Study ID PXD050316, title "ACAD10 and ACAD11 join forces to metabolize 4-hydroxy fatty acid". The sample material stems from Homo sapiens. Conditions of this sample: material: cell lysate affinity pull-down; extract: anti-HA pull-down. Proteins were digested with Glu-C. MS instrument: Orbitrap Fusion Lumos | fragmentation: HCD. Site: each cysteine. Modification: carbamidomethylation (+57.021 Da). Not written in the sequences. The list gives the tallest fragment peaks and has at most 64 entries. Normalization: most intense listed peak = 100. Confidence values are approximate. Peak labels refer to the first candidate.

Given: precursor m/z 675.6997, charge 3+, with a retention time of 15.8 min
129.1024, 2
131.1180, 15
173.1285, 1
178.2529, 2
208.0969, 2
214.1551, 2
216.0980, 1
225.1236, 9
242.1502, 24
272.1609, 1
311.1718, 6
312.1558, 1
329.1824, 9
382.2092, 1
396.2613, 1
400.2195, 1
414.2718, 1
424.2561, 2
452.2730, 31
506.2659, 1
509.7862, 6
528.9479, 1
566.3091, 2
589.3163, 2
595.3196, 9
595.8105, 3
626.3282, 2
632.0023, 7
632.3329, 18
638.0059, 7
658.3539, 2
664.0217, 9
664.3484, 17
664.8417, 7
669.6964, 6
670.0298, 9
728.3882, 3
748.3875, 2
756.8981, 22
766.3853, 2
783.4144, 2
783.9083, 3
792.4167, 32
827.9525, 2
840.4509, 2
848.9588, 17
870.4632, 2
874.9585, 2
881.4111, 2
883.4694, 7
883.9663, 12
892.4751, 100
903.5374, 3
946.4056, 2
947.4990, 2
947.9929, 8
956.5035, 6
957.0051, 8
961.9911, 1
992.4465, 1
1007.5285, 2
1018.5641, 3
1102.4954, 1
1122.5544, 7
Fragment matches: a(2) 214.16, internal-QS 216.10, b(2)-NH3 225.12, b(2) 242.15, internal-SLA 272.16, b(3)-H2O 311.17, b(3)-NH3 312.16, b(3) 329.18, internal-QSLA 400.22, b(4)-H2O 424.26, y(7)(2+) 452.27, y(8)(2+) 509.79, y(15)(3+) 566.31, y(16)(3+) 595.32, y(10)(2+) 595.81, y(17)(3+) 638.01, p-H2O(3+) 669.70, p-NH3(3+) 670.03, y(12)(2+) 728.39, y(13)-NH3(2+) 748.39, y(13)(2+) 756.90, y(14)-H2O(2+) 783.41, y(14)-NH3(2+) 783.91, y(14)(2+) 792.42, y(15)-NH3(2+) 840.45, y(15)(2+) 848.96, y(16)-H2O(2+) 883.47, y(16)-NH3(2+) 883.97, y(16)(2+) 892.48, y(7) 903.54, y(17)-H2O(2+) 947.50, y(17)-NH3(2+) 947.99, y(17)(2+) 956.50, y(17)(2+)+i 957.01, b(10) 1007.53, y(8) 1018.56, b(11) 1122.55
Sequences that fit:
1) LQSLAGKHGDDLRRTKTE (99%)
Theoretical neutral mass: 2024.0763 Da | Intensity explained: 77% | Backbone bonds with an ion: 9 of 17 | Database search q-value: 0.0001 | Source protein: Keratin, type II cytoskeletal 8 (KRT8, P05787) | Position in protein: 289-306 | Stretches of unproven order: K7-H8, G9-D10, L12-E18